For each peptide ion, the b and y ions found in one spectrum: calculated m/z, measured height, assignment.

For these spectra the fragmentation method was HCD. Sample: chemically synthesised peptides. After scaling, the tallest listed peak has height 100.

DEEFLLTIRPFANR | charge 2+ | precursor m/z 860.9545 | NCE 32
175.119[25] "y1";245.077[26] "b2";
289.162[2] "y2";360.199[2] "y3";
374.119[47] "b3";437.256[3] "y7++";
487.780[5] "y8++";507.267[1] "y4";
521.188[25] "b4";544.322[5] "y9++";
600.864[5] "y10++";604.320[32] "y5";
634.272[11] "b5";674.398[32] "y11++";
738.920[30] "y12++";747.356[3] "b6";
760.421[2] "y6";803.441[100] "y13++";
848.404[3] "b7";873.505[2] "y7";
974.553[4] "y8";1087.637[3] "y9";
1117.589[9] "b9";1200.721[1] "y10";
1361.710[1] "b11";1432.747[3] "b12";
1546.790[11] "b13"

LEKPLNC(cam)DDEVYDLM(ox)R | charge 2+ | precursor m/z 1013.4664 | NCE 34
175.119[38] "y1";243.134[18] "b2";
435.238[37] "y3";468.282[5] "b4";
550.265[8] "y4";581.366[5] "b5";
713.329[20] "y5";796.351[31] "b13++";
812.397[7] "y6";828.356[25] "y13++";
892.403[14] "y14++";941.440[14] "y7";
1056.467[12] "y8";1171.494[6] "y9";
1331.524[15] "y10";1445.567[7] "y11";
1591.694[100] "b13";1655.704[13] "y13"

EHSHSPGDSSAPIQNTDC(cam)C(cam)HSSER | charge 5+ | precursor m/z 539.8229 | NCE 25
175.119[3] "y1";267.109[2] "b2";
304.162[1] "y2";388.161[2] "y6++";
391.194[2] "y3";397.167[10] "b12+++";
424.170[3] "b8++";434.862[1] "b13+++";
465.179[5] "y11+++";467.686[3] "b9++";
468.177[12] "y7++";477.548[2] "b14+++";
478.226[6] "y4";491.200[1] "b4";
511.202[14] "b10++";515.562[2] "b15+++";
525.690[16] "y8++";535.224[22] "y13+++";
546.721[100] "b11++";576.214[21] "y9++";
578.232[3] "b5";595.247[24] "b12++";
615.284[3] "y5";633.235[70] "y10++";
651.789[12] "b13++";697.265[34] "y11++";
715.818[2] "b14++";753.807[7] "y12++";
775.315[2] "y6";802.333[4] "y13++";
847.333[1] "b8";935.346[2] "y7";
1050.373[2] "y8";1092.434[6] "b11";
1151.420[1] "y9"

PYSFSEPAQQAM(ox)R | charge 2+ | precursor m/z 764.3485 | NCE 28
175.119[22] "y1";261.123[44] "b2";
348.155[35] "b3";582.256[19] "b5";
649.309[14] "y5";711.298[17] "b6";
720.346[17] "y6";817.398[100] "y7";
946.441[30] "y8";1033.473[43] "y9";
1267.574[44] "y11"

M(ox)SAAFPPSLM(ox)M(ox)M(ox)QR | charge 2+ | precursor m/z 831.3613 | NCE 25
235.075[9] "b2";306.112[14] "b3";
377.149[25] "b4";521.230[1] "y8++";
524.217[21] "b5";569.756[62] "y9++";
621.270[1] "b6";643.291[8] "y10++";
714.328[1] "y12++";744.284[2] "y5";
857.368[1] "y6";1041.453[10] "y8";
1138.505[100] "y9";1285.574[13] "y10";
1356.611[5] "y11"

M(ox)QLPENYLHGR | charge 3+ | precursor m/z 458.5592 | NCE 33
175.119[17] "y1";185.103[18] "y3++";
232.140[35] "y2";241.645[6] "y4++";
276.101[35] "b2";323.177[5] "y5++";
369.199[100] "y3";380.198[8] "y6++";
389.185[36] "b3";444.720[8] "y7++";
482.283[55] "y4";486.238[1] "b4";
493.246[97] "y8++";549.788[8] "y9++";
615.281[3] "b5";645.347[25] "y5";
729.324[4] "b6";759.390[45] "y6";
888.432[30] "y7";892.387[2] "b7";
985.485[14] "y8"

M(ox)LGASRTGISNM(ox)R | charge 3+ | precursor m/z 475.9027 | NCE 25
175.119[2] "y1";261.127[8] "b2";
262.118[1] "y4++";318.148[1] "b3";
322.154[1] "y2";389.185[1] "b4";
395.697[1] "b8++";436.197[1] "y3";
452.239[1] "b9++";519.261[6] "y9++";
523.229[4] "y4";554.780[8] "y10++";
583.291[100] "y11++";632.318[1] "b6";
636.313[1] "y5";639.833[14] "y12++";
733.366[1] "b7";790.388[1] "b8";
903.472[1] "b9"

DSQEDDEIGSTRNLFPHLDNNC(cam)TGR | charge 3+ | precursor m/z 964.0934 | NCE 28
175.119[9] "y1";331.125[10] "b3";
460.167[17] "b4";592.267[100] "y10++";
665.802[12] "y11++";690.221[14] "b6";
721.305[27] "y6";722.344[12] "y12++";
724.300[23] "b13++";780.842[21] "b14++";
836.332[24] "y7";854.376[13] "b15++";
949.416[51] "y8";971.432[39] "b17++";
979.966[87] "y17++";1027.974[21] "b18++";
1036.508[39] "y18++";1101.029[23] "y19++";
1158.543[39] "y20++";1183.527[80] "y10";
1216.056[53] "y21++";1280.578[46] "y22++";
1560.677[13] "b14";1707.746[34] "b15"